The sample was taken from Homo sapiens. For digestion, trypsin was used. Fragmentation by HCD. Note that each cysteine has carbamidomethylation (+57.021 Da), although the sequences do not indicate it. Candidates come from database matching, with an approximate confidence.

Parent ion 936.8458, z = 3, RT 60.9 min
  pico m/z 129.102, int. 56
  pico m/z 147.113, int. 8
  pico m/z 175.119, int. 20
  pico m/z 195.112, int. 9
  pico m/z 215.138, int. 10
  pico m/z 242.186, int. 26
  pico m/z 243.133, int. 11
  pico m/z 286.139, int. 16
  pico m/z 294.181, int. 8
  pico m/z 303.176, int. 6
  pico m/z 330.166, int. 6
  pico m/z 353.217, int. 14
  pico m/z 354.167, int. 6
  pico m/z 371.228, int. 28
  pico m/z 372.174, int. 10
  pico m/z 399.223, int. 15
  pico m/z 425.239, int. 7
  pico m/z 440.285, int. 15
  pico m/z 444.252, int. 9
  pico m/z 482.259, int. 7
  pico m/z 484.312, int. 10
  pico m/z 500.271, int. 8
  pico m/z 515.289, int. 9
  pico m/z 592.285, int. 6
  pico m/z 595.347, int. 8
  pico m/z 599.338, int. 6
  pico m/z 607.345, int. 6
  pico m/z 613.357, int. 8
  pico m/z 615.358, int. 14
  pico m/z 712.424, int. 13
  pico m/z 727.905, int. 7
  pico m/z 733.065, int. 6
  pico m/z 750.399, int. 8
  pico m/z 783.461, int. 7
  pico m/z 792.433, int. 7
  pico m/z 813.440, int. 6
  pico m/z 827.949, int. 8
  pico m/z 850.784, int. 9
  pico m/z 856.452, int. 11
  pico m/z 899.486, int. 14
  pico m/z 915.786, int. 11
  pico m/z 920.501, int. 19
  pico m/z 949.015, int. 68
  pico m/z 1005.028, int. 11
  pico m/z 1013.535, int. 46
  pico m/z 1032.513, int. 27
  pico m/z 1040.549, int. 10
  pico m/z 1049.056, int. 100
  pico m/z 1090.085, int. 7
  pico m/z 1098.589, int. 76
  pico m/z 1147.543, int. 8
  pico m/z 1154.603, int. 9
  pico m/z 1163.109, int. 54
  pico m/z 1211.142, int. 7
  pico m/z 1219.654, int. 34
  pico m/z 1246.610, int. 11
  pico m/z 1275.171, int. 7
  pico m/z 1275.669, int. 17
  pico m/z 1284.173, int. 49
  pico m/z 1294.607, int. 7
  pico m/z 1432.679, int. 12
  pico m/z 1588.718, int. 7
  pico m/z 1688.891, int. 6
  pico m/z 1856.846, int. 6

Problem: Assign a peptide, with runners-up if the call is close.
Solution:
1) LKELEVAEGGKAELERLQAEAQQLR (prob. 0.99)

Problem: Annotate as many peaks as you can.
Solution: y1 = 175.12; y5 = 615.36; y12++ = 727.91; y13++ = 792.43; y14++ = 827.95; y16++ = 920.50; y17++ = 949.02; y18++ = 1013.54; y19++ = 1049.06; y20++ = 1098.59; y21++ = 1163.11; y22++ = 1219.65; y22+++ = 813.44; y23++ = 1284.17; y23+++ = 856.45; b2 = 242.19; b3 = 371.23; b4 = 484.31; b5 = 613.36; b6 = 712.42; b7 = 783.46; y18-NH3++ = 1005.03; y19-NH3++ = 1040.55; y20-NH3++ = 1090.09; y21-NH3++ = 1154.60; y22-NH3++ = 1211.14; y23-H2O++ = 1275.17; y23-NH3++ = 1275.67; b3-H2O = 353.22; b5-H2O = 595.35; internal EL-CO = 215.14; internal EL = 243.13; internal ELE-H2O = 354.17; internal ELE = 372.17; internal KELE = 500.27